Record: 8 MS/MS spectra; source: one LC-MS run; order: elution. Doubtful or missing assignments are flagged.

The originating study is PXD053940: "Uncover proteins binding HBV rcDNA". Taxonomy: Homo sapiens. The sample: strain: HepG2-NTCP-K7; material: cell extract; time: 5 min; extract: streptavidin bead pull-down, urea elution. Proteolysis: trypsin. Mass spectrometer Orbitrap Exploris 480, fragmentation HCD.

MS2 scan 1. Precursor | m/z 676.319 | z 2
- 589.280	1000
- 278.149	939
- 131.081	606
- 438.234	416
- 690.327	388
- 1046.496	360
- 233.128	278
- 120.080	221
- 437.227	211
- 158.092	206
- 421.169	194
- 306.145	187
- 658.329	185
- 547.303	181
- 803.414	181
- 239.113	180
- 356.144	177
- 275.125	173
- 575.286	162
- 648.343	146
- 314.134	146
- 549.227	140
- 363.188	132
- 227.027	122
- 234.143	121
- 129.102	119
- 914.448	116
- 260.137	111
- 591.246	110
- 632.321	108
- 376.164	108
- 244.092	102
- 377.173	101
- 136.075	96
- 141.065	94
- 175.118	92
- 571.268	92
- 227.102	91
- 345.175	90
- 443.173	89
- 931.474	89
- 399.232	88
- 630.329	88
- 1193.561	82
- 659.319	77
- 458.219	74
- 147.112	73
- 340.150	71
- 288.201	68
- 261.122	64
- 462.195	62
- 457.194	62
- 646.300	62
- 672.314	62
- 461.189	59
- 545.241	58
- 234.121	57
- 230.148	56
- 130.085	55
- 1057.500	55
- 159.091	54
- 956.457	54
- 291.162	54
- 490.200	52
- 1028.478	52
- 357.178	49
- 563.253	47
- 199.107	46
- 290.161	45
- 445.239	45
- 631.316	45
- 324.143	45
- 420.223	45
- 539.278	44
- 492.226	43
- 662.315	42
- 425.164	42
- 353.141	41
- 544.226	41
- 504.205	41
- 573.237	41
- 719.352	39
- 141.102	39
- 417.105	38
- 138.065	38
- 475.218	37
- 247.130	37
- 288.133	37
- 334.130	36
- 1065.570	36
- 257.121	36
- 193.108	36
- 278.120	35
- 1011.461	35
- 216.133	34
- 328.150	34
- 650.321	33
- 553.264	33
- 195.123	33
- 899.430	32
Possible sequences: {"(cam)-TFDQLTPEESK": 0.85}
Modifications: carbamidomethylation on the N-terminus; Protein's organism: Homo sapiens; Observed mass: 1350.623 Da
Fragment annotation: 120.080 imm(F), 129.102 y1-H2O, 130.085 y1-NH3, 131.081 a1, 147.112 y1, 199.107 int. TP, 216.133 y2-H2O, 227.102 int. PE, 234.143 y2, 244.092 int. DQ, 278.149 a2, 288.133 b2-H2O, 306.145 b2, 328.150 int. TPE, 345.175 y3-H2O, 356.144 int. PEE, 357.178 int. DQL, 363.188 y3, 421.169 b3, 443.173 int. PEES, 457.194 int. TPEE, 458.219 int. DQLT, 492.226 y4, 549.227 b4, 571.268 y5-H2O, 589.280 y5, 662.315 b5, 672.314 y6-H2O, 690.327 y6, 803.414 y7, 914.448 y8-NH3, 931.474 y8, 1028.478 y9-H2O, 1046.496 y9, 1193.561 y10

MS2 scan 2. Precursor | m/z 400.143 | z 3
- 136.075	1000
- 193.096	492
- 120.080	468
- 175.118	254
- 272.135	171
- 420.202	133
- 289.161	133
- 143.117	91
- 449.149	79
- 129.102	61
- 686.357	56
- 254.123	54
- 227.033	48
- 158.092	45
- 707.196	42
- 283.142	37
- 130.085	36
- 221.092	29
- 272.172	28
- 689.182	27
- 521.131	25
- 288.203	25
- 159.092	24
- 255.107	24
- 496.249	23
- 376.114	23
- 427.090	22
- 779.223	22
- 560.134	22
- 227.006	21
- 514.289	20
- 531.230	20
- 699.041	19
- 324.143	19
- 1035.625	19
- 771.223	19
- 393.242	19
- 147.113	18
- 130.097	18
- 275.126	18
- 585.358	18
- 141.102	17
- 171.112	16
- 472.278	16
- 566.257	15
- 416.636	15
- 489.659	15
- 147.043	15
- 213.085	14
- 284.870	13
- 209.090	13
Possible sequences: {"GYFDEEMNR with a calcium ion in place of two protons (+37.947 Da) (unlocalised)": 0.90}
Observed mass: 1197.407 Da
Fragment annotation: 120.080 imm(F), 136.075 imm(Y), 158.092 y1-NH3, 175.118 y1, 193.096 a2, 221.092 b2, 272.135 y2-NH3, 275.126 y4 2+, 289.161 y2, 420.202 y3, 521.131 b4, 531.230 y4-H2O, 779.223 b6

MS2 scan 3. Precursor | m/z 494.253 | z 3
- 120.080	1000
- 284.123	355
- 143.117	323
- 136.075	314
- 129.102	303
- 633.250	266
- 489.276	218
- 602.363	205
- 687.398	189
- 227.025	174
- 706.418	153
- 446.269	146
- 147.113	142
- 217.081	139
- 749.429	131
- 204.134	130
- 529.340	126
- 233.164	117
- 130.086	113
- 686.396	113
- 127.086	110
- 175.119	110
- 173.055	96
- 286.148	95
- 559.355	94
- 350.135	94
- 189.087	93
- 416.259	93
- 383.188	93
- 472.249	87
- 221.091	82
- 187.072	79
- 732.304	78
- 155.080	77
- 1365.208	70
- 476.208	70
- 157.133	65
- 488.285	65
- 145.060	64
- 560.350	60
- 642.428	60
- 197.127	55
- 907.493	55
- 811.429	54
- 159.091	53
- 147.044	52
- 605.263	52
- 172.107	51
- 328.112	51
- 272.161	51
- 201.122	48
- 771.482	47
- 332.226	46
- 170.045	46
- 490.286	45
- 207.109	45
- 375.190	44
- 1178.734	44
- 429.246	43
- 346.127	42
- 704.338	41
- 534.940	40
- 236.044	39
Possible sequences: unknown
Observed mass: 1479.737 Da

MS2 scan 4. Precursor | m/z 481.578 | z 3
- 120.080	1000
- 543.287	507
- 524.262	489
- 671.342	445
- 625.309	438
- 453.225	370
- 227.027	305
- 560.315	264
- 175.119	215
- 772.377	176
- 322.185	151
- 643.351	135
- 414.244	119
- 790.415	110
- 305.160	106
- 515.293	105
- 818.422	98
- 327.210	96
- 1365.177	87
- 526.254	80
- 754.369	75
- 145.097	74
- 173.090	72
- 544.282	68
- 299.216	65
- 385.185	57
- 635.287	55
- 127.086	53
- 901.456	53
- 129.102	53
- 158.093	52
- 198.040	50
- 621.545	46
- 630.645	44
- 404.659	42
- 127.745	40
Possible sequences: {"(cam)-RISEQFTAMFR": 0.75}
Observed mass: 1441.712 Da
Fragment annotation: 120.080 imm(F), 145.097 int. TA-CO, 158.093 y1-NH3, 173.090 int. TA, 175.119 y1, 299.216 a2, 305.160 y2-NH3, 322.185 y2, 327.210 b2, 414.244 b3, 453.225 y3, 515.293 a4, 524.262 y4, 526.254 b4-NH3, 543.287 b4, 625.309 y5, 643.351 a5, 671.342 b5, 754.369 y6-H2O, 772.377 y6, 901.456 b7-H2O

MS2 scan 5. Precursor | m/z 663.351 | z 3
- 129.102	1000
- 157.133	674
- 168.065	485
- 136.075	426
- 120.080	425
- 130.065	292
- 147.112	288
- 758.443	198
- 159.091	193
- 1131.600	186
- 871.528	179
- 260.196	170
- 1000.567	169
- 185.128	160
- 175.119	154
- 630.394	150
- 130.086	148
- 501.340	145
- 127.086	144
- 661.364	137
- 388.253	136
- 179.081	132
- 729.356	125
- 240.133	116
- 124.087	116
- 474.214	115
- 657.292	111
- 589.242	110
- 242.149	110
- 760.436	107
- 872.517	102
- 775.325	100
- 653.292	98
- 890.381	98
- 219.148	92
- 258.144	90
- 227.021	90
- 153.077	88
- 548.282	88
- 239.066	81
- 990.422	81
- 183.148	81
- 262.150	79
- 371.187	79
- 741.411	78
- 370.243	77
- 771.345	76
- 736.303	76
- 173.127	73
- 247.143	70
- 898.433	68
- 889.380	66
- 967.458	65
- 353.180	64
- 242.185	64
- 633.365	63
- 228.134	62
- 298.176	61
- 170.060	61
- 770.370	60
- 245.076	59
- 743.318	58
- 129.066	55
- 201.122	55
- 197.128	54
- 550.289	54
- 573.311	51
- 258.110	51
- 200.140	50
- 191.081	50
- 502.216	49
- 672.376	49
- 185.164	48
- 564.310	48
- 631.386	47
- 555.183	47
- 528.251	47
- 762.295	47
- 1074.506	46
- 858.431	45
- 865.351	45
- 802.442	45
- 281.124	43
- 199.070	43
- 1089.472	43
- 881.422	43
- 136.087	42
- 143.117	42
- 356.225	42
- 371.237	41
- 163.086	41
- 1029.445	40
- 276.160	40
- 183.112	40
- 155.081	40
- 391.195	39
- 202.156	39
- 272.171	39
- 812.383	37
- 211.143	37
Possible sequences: {"ALK(carb)DEEKMELQEIQLK": 0.80, "(carb)-ALKDEEKMELQEIQLK": 0.05, "ALKDEEK(carb)MELQEIQLK": 0.05}
The peaks do not settle the modification site.
Protein's organism: Homo sapiens; Observed mass: 1987.031 Da
Fragment annotation (top candidate): 129.102 y1-H2O, 130.086 y1-NH3, 147.112 y1, 157.133 a2, 185.128 b2, 242.185 y2-H2O, 260.196 y2, 356.225 b3, 370.243 y3-H2O, 388.253 y3, 501.340 y4, 502.216 int. DEEK, 630.394 y5, 729.356 b6, 741.411 y6-NH3, 758.443 y6, 871.528 y7, 1000.567 y8, 1131.600 y9

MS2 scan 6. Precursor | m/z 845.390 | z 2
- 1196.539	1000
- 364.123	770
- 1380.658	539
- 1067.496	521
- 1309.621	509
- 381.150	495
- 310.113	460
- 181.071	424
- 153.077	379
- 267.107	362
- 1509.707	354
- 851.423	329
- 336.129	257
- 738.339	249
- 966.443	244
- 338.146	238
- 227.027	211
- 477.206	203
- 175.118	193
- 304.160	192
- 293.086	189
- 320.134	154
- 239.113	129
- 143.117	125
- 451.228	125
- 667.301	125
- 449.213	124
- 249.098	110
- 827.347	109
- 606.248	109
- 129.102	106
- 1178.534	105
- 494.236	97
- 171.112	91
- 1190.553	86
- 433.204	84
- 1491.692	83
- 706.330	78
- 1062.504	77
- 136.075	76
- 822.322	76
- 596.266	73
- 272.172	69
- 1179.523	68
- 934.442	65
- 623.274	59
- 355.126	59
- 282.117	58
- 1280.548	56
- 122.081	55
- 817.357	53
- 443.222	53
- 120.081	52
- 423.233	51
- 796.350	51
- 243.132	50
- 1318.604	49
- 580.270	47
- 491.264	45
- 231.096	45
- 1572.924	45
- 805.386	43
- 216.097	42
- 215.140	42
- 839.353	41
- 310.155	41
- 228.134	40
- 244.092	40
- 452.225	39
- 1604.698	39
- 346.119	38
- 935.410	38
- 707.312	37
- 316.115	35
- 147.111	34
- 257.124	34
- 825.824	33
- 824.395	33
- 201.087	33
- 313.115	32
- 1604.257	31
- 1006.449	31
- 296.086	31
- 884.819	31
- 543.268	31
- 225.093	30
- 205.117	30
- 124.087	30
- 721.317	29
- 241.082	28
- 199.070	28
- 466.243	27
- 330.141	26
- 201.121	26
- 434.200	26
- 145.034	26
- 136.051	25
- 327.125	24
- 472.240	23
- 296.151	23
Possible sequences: {"(carb)-HEAIETDIAAYEER": 0.90}
Modifications: carbamylation on the N-terminus; Protein's organism: Homo sapiens; Observed mass: 1688.765 Da
Fragment annotation: 136.075 imm(Y), 153.077 a1, 175.118 y1, 181.071 b1, 201.087 int. EA, 215.140 int. IE-CO, 231.096 int. ET, 243.132 int. IE, 282.117 a2, 304.160 y2, 310.113 b2, 381.150 b3, 433.204 y3, 494.236 b4, 596.266 y4, 623.274 b5, 667.301 y5, 721.317 y6-NH3, 738.339 y6, 839.353 b7, 851.423 y7, 966.443 y8, 1067.496 y9, 1178.534 y10-H2O, 1196.539 y10, 1309.621 y11, 1380.658 y12, 1491.692 y13-H2O, 1509.707 y13

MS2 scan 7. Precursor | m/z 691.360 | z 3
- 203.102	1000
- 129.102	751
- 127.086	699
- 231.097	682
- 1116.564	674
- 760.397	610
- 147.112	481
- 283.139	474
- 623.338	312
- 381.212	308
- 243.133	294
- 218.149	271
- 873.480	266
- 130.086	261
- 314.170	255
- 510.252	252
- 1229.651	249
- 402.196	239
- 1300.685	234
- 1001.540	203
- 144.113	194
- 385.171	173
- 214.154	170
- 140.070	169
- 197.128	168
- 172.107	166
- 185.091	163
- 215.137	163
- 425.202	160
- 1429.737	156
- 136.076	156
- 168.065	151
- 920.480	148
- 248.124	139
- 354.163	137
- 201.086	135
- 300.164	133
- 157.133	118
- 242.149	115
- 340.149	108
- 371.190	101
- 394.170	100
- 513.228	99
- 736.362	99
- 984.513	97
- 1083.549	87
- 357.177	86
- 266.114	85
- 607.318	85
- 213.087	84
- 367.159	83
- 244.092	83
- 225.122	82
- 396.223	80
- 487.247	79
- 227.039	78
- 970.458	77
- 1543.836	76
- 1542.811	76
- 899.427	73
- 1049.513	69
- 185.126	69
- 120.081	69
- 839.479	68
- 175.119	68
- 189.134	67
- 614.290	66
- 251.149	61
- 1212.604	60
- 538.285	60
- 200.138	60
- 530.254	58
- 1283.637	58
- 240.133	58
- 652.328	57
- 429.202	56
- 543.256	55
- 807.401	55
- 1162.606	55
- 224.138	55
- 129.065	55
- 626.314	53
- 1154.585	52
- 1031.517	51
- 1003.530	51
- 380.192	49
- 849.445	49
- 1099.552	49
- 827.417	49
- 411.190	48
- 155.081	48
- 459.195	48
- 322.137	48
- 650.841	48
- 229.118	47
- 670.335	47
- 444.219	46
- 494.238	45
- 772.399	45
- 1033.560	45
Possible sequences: {"TEK(carb)QLEAIDQLHLEYAK": 0.90}
Modifications: carbamylation on K3; Protein's organism: Homo sapiens; Observed mass: 2071.058 Da
Fragment annotation: 129.102 y1-H2O, 130.086 y1-NH3, 136.076 imm(Y), 147.112 y1, 157.133 int. AI-CO, 185.126 int. AI, 200.138 y2-H2O, 201.086 int. EA, 203.102 a2, 213.087 b2-H2O, 214.154 int. QL-CO, 215.137 int. LE-CO, 218.149 y2, 225.122 int. LE-H2O, 229.118 int. ID, 231.097 b2, 242.149 int. QL, 243.133 int. LE, 244.092 int. DQ, 251.149 int. LH, 300.164 int. K(carb)Q, 314.170 int. LEA, 357.177 int. IDQ, 371.190 int. QLE, 380.192 int. HLE, 381.212 y3, 385.171 b3-NH3, 402.196 b3, 494.238 int. DQLH, 510.252 y4, 513.228 b4-NH3, 530.254 b4, 543.256 int. HLEY, 623.338 y5, 626.314 b5-NH3, 650.841 y11 2+, 760.397 y6, 827.417 y14-NH3 2+, 873.480 y7, 984.513 y8-NH3, 1001.540 y8, 1116.564 y9, 1229.651 y10, 1300.685 y11, 1429.737 y12, 1542.811 y13

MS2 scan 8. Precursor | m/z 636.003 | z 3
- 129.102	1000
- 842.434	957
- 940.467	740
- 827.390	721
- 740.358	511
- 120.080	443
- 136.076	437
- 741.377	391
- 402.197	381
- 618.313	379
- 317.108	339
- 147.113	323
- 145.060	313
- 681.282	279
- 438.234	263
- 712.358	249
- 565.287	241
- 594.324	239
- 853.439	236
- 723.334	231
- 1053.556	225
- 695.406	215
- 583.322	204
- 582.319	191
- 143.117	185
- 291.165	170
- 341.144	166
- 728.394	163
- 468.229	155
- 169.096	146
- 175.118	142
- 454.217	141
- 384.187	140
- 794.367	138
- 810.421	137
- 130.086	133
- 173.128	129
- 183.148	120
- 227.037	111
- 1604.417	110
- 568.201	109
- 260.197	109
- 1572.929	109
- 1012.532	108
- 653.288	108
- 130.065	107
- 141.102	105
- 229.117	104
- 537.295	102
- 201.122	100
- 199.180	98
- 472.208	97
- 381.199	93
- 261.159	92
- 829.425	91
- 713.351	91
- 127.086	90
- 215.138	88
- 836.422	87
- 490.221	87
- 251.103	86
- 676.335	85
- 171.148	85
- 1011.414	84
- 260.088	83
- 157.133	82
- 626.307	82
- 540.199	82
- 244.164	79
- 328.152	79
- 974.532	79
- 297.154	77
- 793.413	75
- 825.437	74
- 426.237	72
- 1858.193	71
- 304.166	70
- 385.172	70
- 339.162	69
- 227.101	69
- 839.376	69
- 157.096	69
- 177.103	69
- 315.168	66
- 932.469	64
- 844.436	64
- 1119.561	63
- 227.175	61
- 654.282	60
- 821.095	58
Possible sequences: {"(carb)-DLKPENILLDEEGHIK": 0.55, "DLK(carb)PENILLDEEGHIK": 0.10}
The peaks do not settle the modification site.
Observed mass: 1904.987 Da
Fragment annotation (top candidate): 129.102 y1-H2O, 130.086 y1-NH3, 147.113 y1, 260.197 y2, 341.144 int. PEN, 583.322 y5, 626.307 b5, 712.358 y6, 723.334 b6-NH3, 740.358 b6, 827.390 y7, 836.422 b7-NH3, 853.439 b7, 940.467 y8, 1053.556 y9